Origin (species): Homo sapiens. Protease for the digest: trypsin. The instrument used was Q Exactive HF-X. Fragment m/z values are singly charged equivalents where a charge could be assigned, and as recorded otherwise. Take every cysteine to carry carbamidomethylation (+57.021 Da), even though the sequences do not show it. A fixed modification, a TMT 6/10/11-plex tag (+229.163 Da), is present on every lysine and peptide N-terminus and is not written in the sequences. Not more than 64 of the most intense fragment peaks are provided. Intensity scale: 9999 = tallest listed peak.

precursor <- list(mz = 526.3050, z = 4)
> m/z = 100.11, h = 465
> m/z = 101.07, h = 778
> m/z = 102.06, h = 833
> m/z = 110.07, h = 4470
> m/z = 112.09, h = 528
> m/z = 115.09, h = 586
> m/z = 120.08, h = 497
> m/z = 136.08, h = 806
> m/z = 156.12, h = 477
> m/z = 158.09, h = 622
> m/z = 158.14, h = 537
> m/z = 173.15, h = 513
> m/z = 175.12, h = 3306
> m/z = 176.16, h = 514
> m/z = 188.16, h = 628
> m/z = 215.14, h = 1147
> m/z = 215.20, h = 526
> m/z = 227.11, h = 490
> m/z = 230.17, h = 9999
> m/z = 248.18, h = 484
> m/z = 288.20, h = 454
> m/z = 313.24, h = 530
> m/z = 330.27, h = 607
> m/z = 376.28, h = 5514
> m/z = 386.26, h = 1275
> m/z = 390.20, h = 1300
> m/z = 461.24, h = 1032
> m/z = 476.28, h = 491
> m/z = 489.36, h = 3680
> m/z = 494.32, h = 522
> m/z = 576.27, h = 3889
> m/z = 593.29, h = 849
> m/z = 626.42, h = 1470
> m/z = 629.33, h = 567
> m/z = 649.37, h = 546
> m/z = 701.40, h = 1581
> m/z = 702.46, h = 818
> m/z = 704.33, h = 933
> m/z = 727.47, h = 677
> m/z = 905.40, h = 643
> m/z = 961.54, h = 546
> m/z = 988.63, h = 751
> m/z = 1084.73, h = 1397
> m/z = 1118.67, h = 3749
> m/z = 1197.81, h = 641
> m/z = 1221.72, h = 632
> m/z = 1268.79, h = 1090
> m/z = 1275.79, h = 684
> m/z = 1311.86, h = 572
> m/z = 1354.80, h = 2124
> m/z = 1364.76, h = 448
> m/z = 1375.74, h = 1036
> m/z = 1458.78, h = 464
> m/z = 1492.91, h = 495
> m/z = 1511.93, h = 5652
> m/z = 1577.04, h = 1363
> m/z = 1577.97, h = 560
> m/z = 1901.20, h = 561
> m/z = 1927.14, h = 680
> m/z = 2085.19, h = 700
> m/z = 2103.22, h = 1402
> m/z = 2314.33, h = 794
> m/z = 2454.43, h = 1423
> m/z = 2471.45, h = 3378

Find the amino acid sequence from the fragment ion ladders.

The neutral mass is 2101.191 Da for the 4+ precursor at m/z 526.3050.

y series, read from the C-terminus, starting from water plus a proton (19.018):
y1 376.28: +357.26 = K(+229.16)
y2 489.36: +113.08 = L/I
y3 626.42: +137.06 = H
y4 727.47: +101.05 = T
y5 1084.73: +357.26 = K(+229.16)
y6 1197.81: +113.08 = L/I
y7 1311.86: +114.05 = N
Delta (MH+ - last y): 790.34 = a gap (residues unknown)

The b-ion series, read from the N-terminus, with a start of 1.007 (one proton):
b1 390.20: +389.19 = C(+57.02) with the terminal +229.16
b2 461.24: +71.04 = A
b3 576.27: +115.03 = D
b4 704.33: +128.06 = Q
b6 905.40: +201.07 = a gap that fits N + S (order open)
b8 1375.74: +470.34 = a gap that fits K(+229.16) + L/I (order open)

Joining the ladders at b 704.33 and y 1311.86: 87.02 = S

The matching sequence is CADQSNLKTHIK, which has a calculated mass of 2101.192 Da. Note that the steps do not separate L from I.

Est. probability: 99%
Fragment ions:
  101.07 immonium Q
  110.07 immonium H
  230.17 cleaved tag
  376.28 y1
  390.20 b1
  461.24 b2
  489.36 y2
  576.27 b3
  626.42 y3
  704.33 b4
  727.47 y4
  905.40 b6
  1084.73 y5
  1197.81 y6
  1311.86 y7
  1375.74 b8
  1458.78 b9-H2O